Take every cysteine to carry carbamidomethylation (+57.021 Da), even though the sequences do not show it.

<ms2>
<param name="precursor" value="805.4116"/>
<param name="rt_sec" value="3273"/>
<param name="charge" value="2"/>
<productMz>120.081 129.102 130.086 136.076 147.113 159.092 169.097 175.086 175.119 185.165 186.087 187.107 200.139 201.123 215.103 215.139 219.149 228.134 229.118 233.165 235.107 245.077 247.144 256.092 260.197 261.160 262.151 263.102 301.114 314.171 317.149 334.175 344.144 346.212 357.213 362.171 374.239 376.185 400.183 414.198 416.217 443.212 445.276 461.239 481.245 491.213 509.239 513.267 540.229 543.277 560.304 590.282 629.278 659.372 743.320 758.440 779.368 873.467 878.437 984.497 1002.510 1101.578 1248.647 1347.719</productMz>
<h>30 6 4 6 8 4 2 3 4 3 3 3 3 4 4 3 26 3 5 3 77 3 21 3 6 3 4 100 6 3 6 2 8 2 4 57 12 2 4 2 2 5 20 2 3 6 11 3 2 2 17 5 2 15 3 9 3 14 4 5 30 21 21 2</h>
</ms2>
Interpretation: DFVFVEDVVDANIK
Match confidence: very strong
Alternative assignments: none
PTMs: none | Calculated monoisotopic mass: 1608.8035 Da | Cleavages seen: 12 of 13 | Source protein: Nucleoside-diphosphate-sugar epimerase (COPRO5265_1333, B5YA37) | Protein positions: 215-228 | Observed mass: 1608.809 Da | Order taken from the database: D1-F2
Fragment ions: 147.113: y1; 260.197: y2; 374.239: y3; 445.276: y4; 560.304: y5; 659.372: y6; 758.440: y7; 873.467: y8; 1002.510: y9; 1101.578: y10; 1248.647: y11; 1347.719: y12; 263.102: b2; 362.171: b3; 509.239: b4; 129.102: y1-H2O; 130.086: y1-NH3; 357.213: y3-NH3; 543.277: y5-NH3; 984.497: y9-H2O; 235.107: a2; 334.175: a3; 481.245: a4; 186.087: internal AN; 187.107: internal DV-CO; 200.139: internal NI-CO; 201.123: internal VE-CO; 215.103: internal DV; 219.149: internal FV-CO; 228.134: internal NI; 229.118: internal VE; 245.077: internal ED; 247.144: internal FV; 301.114: internal DAN; 314.171: internal DVV; 344.144: internal VED; 346.212: internal VFV; 376.185: internal FVE; 400.183: internal VDAN; 414.198: internal DANI; 443.212: internal VEDV; 491.213: internal FVED; 120.081: imm(F)

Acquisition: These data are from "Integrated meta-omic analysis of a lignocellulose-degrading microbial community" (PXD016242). Conditions of this sample: organism: SEM1b microbial consortium (Ruminiclostridium thermocellum, Coprothermobacter proteolyticus, Methanothermobacter thermautotrophicus and others); material: cells from culture; medium: spruce cellulose medium; time: 13 h. The enzyme used for digestion was trypsin. Acquired on Q Exactive with HCD.